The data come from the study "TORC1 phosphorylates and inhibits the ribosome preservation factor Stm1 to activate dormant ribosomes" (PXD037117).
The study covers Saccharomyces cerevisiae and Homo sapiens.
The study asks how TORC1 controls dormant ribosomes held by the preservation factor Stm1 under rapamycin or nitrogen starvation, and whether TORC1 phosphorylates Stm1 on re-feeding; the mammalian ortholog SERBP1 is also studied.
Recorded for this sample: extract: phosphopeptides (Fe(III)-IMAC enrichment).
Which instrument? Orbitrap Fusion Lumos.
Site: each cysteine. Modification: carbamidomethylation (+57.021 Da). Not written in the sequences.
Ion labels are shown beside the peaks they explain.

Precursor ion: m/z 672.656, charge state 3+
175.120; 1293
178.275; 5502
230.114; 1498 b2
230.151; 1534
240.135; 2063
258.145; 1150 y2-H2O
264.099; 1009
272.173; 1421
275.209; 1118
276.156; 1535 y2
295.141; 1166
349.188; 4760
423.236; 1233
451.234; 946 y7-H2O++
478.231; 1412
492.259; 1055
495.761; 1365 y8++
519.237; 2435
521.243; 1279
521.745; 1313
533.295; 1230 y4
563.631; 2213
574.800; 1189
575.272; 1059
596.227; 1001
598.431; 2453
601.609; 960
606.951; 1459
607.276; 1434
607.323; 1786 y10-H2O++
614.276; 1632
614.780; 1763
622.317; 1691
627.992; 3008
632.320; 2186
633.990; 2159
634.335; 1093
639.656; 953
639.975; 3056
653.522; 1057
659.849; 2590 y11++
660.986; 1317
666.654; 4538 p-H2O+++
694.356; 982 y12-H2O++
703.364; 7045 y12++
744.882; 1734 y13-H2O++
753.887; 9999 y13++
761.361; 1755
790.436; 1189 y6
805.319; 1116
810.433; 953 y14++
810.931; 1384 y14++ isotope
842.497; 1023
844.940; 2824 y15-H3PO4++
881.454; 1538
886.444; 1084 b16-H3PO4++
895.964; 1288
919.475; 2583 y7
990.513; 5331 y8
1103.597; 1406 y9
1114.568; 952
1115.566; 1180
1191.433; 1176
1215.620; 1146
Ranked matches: {"QTS(+79.97)LTSSQLAEEKKEEK": "90%"}
Modified residues: phosphorylation on S3; Formula: C80H139N22O36P; Calculated mass: 2014.9460 Da; Matched intensity: 43%; Measured neutral mass: 2014.946 Da; Stretches of unproven order: Q1-T2, S7-Q8, E12-K13, K14-E15, E16-K17